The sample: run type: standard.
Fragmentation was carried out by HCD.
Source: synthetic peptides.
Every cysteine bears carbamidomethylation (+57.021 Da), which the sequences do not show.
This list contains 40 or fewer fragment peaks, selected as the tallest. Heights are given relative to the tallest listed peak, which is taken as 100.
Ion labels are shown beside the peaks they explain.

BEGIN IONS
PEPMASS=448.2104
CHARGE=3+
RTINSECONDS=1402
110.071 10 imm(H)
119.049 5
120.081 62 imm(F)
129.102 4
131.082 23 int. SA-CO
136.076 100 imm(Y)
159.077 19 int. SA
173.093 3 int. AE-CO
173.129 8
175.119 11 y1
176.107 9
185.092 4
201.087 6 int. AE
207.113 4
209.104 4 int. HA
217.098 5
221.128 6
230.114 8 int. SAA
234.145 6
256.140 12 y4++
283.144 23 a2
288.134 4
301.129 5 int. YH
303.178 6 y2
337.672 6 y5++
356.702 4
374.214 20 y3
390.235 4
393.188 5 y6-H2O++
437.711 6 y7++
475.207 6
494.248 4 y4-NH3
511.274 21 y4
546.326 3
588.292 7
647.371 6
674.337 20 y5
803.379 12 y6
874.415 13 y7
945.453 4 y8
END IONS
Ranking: {"YFSAAEYHAQR": 0.99}
PTMs: none | Formula: C61H83N17O18 | Calculated monoisotopic mass: 1341.6102 Da | Mass error: -0.6 ppm | Share of listed intensity explained: 82% | Backbone bonds with an ion: 8 of 10